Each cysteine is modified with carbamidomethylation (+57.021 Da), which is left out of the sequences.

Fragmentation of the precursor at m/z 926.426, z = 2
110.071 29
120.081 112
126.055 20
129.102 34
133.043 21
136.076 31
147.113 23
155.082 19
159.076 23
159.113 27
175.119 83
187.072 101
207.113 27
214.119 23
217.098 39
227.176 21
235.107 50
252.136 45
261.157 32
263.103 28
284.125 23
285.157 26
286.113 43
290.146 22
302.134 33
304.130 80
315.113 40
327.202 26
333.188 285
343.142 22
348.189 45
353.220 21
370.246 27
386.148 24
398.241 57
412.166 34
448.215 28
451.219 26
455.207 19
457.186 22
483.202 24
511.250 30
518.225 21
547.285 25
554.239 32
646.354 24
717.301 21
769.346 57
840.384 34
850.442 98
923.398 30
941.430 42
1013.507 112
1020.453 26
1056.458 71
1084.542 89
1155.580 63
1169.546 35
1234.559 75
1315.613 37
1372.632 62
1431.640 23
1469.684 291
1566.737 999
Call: FSSVDFIDTAGSNYSNK
How sure: confident, 99%
Cleavages seen: 11 of 16
Order not fixed by the main ion series: F1-S2, S3-V4, D5-F6, G11-N13
Ions assigned:
- imm(F), 120.081
- y1-H2O, 129.102
- imm(Y), 136.076
- y1, 147.113
- a2, 207.113
- b2-H2O, 217.098
- b2, 235.107
- y2, 261.157
- b3-H2O, 304.130
- y3, 348.189
- y4, 511.250
- b5-H2O, 518.225
- y7, 769.346
- y8, 840.384
- y9, 941.430
- y10, 1056.458
- y11, 1169.546
- y13, 1431.640

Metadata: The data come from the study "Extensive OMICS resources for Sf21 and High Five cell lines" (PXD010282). Species listed for the study: Spodoptera frugiperda and Trichoplusia ni. Sample conditions: strain: Sf21; material: cells; extract: tryptic peptides, high pH reversed-phase prefractionated; method: MaxQuant Andromeda peak list, HCD FTMS. Peptides were produced with trypsin as the protease. Where isotope peaks gave a fragment's charge, it was converted to its singly charged m/z.